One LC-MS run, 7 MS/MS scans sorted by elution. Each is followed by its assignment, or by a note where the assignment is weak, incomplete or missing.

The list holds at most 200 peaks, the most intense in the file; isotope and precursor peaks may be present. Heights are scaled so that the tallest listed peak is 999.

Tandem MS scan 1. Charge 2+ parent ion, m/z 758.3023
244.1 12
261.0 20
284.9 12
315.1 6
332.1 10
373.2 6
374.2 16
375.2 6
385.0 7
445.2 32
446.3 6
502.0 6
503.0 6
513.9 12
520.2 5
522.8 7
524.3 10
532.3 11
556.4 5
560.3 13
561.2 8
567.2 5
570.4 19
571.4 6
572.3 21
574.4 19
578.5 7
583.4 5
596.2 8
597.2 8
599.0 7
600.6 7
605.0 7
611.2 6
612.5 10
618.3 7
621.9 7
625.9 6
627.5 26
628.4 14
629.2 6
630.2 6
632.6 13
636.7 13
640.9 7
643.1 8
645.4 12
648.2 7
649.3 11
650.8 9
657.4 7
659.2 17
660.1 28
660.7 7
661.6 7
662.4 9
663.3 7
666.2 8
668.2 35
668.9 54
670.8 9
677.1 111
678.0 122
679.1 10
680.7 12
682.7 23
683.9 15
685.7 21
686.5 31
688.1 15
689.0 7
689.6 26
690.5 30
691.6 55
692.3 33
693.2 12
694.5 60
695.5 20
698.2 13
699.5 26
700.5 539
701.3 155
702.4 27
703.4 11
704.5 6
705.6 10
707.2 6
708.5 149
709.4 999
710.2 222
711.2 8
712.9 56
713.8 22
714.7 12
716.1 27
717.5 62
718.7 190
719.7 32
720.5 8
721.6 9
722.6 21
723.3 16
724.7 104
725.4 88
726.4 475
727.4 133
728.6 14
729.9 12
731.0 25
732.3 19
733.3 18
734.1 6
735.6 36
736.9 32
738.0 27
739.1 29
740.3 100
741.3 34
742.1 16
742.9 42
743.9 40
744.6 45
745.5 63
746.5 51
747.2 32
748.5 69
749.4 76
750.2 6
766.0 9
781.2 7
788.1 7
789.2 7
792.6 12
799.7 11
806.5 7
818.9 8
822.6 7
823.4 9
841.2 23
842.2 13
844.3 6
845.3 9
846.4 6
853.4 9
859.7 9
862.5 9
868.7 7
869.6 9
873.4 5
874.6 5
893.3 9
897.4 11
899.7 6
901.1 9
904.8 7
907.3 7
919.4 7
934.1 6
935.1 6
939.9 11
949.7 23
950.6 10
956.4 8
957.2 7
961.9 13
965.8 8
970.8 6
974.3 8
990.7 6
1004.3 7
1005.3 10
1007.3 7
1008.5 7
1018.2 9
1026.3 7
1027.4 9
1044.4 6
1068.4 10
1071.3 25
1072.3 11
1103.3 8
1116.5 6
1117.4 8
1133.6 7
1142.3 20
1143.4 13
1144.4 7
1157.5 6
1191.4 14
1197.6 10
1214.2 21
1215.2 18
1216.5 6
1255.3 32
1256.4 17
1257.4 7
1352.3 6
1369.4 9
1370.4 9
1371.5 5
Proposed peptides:
- HM(ox)QM(ox)S(ph)SQEALNK (65%)
- HM(ox)QM(ox)SS(ph)QEALNK (35%)
Species: Mus musculus
Ions assigned for the leading candidate: y2 (261.0); y4 (445.2); y4 isotope (446.3); prec-H3PO4^2+ (709.4); b6-H3PO4 (716.1); prec-H2O^2+ (749.4); b8 (1071.3); b8 isotope (1072.3); b9 (1142.3); b9 isotope (1143.4); b10 (1255.3); b10 isotope (1256.4)

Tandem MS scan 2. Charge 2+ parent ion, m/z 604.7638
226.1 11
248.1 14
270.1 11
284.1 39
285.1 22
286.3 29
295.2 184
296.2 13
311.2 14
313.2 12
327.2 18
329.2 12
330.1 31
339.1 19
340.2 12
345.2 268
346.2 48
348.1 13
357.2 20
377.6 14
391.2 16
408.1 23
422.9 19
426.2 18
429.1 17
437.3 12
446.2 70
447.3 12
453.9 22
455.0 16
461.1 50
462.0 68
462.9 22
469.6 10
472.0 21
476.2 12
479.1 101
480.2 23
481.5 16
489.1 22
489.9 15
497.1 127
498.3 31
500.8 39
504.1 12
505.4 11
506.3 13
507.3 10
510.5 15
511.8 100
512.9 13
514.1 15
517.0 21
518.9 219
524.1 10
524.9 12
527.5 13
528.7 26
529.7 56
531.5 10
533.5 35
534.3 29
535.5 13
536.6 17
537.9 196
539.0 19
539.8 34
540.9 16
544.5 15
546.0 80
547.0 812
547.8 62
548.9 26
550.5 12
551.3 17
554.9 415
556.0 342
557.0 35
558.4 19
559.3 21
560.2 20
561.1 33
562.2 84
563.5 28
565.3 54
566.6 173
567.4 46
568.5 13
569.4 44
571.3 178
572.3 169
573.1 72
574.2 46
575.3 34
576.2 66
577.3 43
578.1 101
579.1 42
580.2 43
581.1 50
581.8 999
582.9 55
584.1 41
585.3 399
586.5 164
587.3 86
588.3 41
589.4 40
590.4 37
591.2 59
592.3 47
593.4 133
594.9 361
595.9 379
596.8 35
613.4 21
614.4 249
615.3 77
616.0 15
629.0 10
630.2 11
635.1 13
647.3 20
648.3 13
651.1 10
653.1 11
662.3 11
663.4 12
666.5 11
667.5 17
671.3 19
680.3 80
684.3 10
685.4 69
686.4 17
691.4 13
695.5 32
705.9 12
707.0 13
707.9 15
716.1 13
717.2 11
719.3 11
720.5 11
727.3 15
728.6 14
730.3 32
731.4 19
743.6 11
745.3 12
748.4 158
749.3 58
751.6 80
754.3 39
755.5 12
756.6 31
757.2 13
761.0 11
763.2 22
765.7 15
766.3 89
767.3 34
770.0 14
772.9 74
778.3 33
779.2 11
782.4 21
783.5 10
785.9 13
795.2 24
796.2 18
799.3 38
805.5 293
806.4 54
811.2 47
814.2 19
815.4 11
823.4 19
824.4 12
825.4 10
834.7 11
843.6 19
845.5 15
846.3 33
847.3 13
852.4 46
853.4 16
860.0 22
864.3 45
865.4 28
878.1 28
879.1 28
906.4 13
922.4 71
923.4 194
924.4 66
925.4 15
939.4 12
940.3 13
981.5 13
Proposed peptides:
- DGPSS(ph)APATPTK (70%)
- DGPS(ph)SAPATPTK (25%)
Species: Mus musculus
Ions assigned for the leading candidate: y3 (345.2); b4 (357.2); y4 (446.2); y4 isotope (447.3); b6-H3PO4 (497.1); y10^2+ (518.9); b6 (594.9); prec-H2O^2+ (595.9); y6 (614.4); y6 isotope (615.3); y7 (685.4); y7 isotope (686.4); y8-H3PO4 (754.3); y8-H3PO4 isotope (755.5); b8 (763.2); b9-H3PO4 (766.3); b9-H3PO4 isotope (767.3); b9-H2O (846.3); b9-H2O isotope (847.3); y8 (852.4); y8 isotope (853.4); b9 (864.3); b9 isotope (865.4)

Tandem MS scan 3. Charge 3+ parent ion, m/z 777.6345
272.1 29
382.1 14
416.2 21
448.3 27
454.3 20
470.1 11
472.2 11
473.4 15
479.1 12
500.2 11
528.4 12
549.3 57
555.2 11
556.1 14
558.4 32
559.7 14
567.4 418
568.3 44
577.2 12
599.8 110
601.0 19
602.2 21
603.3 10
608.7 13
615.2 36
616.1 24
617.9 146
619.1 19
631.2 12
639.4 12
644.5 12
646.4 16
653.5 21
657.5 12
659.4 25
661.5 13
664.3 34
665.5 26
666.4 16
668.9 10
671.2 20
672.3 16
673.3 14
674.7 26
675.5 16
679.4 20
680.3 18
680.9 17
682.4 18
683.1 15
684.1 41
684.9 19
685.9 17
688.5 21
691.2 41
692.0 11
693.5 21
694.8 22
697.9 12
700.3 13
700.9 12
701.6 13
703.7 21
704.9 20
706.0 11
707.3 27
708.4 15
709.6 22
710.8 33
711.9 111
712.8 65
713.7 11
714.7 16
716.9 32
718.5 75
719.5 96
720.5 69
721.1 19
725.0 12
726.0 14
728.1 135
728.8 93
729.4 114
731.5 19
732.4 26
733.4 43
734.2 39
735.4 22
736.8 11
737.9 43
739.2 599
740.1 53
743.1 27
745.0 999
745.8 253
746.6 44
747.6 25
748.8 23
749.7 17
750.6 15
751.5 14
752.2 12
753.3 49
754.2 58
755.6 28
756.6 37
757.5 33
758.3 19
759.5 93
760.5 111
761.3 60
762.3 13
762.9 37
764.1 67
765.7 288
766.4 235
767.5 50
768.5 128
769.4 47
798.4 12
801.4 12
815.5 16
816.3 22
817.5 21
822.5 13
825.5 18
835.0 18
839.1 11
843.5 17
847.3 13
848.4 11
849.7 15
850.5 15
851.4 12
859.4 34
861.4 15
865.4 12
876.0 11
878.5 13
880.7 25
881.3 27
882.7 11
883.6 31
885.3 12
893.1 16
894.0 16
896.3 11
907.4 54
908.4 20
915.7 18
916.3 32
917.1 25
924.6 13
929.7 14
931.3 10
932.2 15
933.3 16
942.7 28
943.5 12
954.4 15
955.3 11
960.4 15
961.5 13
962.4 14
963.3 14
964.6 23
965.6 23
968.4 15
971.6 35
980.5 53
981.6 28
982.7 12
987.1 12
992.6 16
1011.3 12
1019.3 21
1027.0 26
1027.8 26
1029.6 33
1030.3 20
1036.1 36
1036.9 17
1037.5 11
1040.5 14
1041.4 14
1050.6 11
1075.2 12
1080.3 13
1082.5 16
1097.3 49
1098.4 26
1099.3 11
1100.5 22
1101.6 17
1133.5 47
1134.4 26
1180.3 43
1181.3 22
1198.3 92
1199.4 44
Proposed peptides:
- LEEQDSGGS(ph)NTPEQDDTSEGR (95%)
Molecular formula: C86H136N27O47P
Species: Mus musculus
Order taken from the database: L1-G7, S9-N10, P12-D15, D16-T17, S18-R21
Ions assigned: y4 (448.3); y10^2+ (567.4); y11^2+ (617.9); y6 (664.3); b14-H3PO4^2+ (728.1); prec-H3PO4^3+ (745.0); b7 (759.5); y15-H3PO4^2+ (766.4); b8 (816.3); b10 (1097.3); b10 isotope (1098.4); y10 (1133.5); y10 isotope (1134.4); b11 (1198.3); b11 isotope (1199.4)

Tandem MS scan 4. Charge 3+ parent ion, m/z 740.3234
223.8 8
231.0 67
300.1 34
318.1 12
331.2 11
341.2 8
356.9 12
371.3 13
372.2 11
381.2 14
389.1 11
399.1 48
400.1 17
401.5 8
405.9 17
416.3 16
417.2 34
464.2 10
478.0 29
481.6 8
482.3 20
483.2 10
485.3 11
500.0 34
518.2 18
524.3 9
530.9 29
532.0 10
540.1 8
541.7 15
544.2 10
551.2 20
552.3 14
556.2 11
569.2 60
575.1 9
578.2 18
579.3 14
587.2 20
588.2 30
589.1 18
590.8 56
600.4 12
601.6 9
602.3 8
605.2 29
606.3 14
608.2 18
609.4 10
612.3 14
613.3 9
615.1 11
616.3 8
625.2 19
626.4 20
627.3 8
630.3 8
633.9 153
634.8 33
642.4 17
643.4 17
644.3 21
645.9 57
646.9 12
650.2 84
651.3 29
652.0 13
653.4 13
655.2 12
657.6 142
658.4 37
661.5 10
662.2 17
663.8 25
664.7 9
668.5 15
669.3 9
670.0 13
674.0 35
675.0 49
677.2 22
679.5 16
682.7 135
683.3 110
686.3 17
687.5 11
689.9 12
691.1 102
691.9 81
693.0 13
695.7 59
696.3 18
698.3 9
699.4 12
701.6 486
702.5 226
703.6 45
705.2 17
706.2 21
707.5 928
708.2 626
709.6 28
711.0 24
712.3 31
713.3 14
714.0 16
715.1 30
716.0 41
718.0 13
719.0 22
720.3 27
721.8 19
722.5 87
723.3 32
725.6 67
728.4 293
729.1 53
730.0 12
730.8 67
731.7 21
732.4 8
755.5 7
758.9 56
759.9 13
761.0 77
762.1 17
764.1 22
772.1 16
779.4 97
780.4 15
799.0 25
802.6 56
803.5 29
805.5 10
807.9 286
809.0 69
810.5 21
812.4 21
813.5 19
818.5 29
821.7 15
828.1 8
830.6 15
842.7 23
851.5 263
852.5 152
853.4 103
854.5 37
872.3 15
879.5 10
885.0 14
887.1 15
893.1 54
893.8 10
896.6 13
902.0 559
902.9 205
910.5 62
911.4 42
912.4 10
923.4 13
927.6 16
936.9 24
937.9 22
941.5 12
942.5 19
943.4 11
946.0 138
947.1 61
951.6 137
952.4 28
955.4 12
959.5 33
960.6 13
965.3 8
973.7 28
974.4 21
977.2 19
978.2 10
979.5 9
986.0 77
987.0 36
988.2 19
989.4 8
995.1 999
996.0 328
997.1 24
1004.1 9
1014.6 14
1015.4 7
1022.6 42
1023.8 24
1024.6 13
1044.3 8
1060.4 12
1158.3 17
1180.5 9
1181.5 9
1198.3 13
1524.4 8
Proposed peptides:
- TESVTSGPLS(ph)PEGSPSKS(ph)PSK (60%)
- TESVTSGPLS(ph)PEGSPSKSPS(ph)K (15%)
- TESVTSGPLSPEGS(ph)PSKS(ph)PSK (10%)
Species: Mus musculus
Ions assigned for the leading candidate: b2 (231.0); b4 (417.2); b6-H2O (587.2); y11^2+ (590.8); b6 (605.2); b6 isotope (606.3); y5 (626.4); y5 isotope (627.3); b7-H2O (644.3); prec-H3PO4^3+ (707.5); y7-H3PO4 (712.3); y15-H3PO4^2+ (758.9); y14^2+ (779.4); y16-H3PO4^2+ (802.6); y15^2+ (807.9); y7 (810.5); b17-H3PO4^2+ (812.4); y16^2+ (851.5); y17^2+ (902.0); y19-H3PO4^2+ (946.0); y18^2+ (951.6); y19^2+ (995.1)

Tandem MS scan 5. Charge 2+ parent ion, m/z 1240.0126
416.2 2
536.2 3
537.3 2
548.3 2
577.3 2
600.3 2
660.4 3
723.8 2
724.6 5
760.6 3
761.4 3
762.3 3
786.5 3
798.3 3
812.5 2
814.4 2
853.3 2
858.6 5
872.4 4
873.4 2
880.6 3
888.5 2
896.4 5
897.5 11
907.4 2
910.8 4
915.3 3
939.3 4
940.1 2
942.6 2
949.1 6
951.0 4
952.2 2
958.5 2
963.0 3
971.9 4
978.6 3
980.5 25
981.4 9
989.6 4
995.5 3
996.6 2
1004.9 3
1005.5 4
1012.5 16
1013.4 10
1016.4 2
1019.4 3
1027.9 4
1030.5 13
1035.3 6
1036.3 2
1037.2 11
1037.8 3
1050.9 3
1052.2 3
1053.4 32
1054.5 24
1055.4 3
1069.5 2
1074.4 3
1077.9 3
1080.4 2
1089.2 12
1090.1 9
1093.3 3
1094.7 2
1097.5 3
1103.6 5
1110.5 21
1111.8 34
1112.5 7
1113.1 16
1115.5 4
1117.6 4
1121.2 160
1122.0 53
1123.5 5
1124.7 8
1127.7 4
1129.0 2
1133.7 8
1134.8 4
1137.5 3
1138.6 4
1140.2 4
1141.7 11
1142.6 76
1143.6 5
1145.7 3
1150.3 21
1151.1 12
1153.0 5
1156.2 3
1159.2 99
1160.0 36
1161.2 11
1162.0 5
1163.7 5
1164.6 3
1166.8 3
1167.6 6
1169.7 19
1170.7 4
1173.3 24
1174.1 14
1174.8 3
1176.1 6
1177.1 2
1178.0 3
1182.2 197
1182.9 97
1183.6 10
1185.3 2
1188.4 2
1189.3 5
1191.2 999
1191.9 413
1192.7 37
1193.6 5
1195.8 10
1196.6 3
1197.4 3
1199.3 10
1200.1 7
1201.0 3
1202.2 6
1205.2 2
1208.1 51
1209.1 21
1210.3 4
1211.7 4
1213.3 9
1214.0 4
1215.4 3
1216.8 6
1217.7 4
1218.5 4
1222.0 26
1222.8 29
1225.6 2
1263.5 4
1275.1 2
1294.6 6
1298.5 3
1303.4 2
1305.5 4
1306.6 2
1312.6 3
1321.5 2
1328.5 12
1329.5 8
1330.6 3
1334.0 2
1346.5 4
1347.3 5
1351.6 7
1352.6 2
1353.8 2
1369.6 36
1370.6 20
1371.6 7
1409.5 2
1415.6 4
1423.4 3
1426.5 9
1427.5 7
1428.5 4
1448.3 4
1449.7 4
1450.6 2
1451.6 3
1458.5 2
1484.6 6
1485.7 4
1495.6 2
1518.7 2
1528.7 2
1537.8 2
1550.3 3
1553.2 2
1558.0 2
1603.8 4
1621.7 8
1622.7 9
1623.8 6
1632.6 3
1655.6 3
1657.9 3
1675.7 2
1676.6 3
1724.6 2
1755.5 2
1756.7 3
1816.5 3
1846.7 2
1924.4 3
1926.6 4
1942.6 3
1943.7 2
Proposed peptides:
- AS(ph)PALGSGHHDGSGDSLEM(ox)SSLDR (85%)
Molecular formula: C95H152N31O43PS
Order taken from the database: A1-S2, P3-L5, G6-D11, G12-D15, S16-R24
Ions assigned: y19^2+ (980.5); y9 (1053.4); y9 isotope (1054.5); b11 (1110.5); y22^2+ (1121.2); prec-H3PO4^2+ (1191.2); y13 (1369.6); y13 isotope (1370.6)

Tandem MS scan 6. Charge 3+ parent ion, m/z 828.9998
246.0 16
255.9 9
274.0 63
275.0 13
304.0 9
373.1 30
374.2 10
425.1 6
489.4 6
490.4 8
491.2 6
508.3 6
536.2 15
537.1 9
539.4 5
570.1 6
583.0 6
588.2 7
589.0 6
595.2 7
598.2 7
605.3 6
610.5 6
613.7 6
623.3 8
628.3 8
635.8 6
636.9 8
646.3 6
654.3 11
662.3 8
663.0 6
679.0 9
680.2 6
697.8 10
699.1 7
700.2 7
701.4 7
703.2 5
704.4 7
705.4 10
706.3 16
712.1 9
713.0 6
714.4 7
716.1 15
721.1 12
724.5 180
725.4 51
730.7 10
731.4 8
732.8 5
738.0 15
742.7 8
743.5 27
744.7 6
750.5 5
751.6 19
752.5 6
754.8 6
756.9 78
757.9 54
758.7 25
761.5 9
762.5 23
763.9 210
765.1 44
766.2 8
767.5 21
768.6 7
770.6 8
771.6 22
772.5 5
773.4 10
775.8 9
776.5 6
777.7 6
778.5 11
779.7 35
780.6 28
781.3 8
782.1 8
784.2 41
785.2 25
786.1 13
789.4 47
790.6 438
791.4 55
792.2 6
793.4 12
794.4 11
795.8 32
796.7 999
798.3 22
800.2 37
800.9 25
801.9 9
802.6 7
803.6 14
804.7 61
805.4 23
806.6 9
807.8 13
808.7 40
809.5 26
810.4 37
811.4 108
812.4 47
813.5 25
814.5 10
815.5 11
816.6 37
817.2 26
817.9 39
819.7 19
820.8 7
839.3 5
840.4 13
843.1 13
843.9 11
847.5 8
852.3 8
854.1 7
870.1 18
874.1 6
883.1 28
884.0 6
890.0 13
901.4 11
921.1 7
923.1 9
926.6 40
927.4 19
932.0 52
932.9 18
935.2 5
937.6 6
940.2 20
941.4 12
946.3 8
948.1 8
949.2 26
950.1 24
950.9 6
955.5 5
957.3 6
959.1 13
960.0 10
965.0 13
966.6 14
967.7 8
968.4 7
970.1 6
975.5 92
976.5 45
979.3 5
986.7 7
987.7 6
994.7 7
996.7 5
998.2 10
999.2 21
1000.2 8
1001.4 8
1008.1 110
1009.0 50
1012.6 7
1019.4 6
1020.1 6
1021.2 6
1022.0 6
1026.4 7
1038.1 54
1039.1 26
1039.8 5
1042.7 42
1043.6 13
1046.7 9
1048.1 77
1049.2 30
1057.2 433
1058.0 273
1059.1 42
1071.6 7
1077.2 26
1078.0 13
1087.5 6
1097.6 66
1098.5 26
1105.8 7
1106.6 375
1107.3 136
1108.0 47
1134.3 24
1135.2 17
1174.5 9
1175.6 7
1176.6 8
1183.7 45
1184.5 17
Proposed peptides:
- SWVYSPLHYSARPAS(ph)DGES(ph)DT (70%)
- SWVYSPLHYSARPAS(ph)DGESDT(ph) (10%)
- SWVYS(ph)PLHYSARPAS(ph)DGESDT (5%)
- SWVYS(ph)PLHYSARPASDGES(ph)DT (5%)
Species: Mus musculus
Ions assigned for the leading candidate: b2 (274.0); b3 (373.1); b3 isotope (374.2); b12^2+ (724.5); b13-H2O^2+ (763.9); prec-H3PO4^3+ (796.7); y16^2+ (932.0); y17^2+ (975.5); y18-H3PO4^2+ (1008.1); b18^2+ (1042.7); y18^2+ (1057.2); b19-H3PO4^2+ (1077.2); y19^2+ (1106.6); b20^2+ (1183.7)

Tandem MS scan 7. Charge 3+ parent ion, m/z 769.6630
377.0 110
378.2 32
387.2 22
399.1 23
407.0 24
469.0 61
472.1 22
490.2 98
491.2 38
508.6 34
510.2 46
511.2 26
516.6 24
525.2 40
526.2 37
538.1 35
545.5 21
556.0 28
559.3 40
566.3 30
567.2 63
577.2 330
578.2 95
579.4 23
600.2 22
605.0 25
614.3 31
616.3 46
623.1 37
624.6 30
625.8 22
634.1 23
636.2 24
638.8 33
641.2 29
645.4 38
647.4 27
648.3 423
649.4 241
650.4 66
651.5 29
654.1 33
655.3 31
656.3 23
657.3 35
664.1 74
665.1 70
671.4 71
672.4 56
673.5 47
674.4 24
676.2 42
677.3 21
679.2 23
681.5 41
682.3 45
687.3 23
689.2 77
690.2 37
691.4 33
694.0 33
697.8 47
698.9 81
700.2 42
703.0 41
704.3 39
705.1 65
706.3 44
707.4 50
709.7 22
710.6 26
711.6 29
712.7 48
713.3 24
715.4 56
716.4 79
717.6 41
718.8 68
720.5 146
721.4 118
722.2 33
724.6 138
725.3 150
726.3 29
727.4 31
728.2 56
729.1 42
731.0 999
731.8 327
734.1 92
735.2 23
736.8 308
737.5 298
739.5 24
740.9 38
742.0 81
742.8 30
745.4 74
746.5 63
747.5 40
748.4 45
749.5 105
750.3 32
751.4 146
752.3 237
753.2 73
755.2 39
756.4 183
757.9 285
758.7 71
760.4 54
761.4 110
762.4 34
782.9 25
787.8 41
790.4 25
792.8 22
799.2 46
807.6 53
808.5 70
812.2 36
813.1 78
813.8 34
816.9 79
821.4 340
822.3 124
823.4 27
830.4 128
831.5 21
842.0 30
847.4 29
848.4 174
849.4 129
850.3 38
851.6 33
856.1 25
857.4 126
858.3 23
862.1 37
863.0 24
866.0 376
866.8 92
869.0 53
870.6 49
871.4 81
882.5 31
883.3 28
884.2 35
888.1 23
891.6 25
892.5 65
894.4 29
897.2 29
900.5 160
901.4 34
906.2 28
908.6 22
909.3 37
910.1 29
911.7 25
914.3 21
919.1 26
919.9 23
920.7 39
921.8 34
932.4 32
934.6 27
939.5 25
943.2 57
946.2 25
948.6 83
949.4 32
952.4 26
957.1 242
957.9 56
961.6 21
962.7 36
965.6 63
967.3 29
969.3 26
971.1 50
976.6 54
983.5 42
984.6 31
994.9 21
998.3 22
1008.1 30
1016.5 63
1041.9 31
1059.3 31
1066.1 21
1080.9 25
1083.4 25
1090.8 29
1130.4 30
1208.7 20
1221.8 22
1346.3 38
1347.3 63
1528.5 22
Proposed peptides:
- GS(ph)PTGSS(ph)PNNASELSLASLTEK (40%)
- GS(ph)PTGSSPNNAS(ph)ELSLASLTEK (35%)
- GSPTGS(ph)SPNNAS(ph)ELSLASLTEK (5%)
- GSPTGSS(ph)PNNAS(ph)ELSLASLTEK (5%)
Species: Mus musculus
Ions assigned for the leading candidate: y3 (377.0); y4 (490.2); y4 isotope (491.2); b6 (567.2); y5 (577.2); y5 isotope (578.2); y6 (648.3); b15-H3PO4^2+ (724.6); b7 (734.1); b7 isotope (735.2); prec-H3PO4^3+ (736.8); y7 (761.4); y7 isotope (762.4); b16-H2O^2+ (821.4); b16^2+ or y8-H2O (830.4); y8 (848.4); b17^2+ (866.0); b18-H2O^2+ (900.5); b19-H2O^2+ (957.1); y9 (961.6); b10 (1059.3); b13 (1346.3)

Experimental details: Organism(s): Mus musculus. Global hippocampal phosphoproteome profiling of the 5XFAD familial Alzheimer's disease mouse model versus wild-type mice across three ages (three, six and nine months) with equal numbers of males and females. These runs belong to the nine-month time point. The protease used was trypsin. The measurements used LTQ Orbitrap Elite as the mass spectrometer and CID for fragmentation. Fragments were measured at unit resolution, so match them within 0.5 m/z.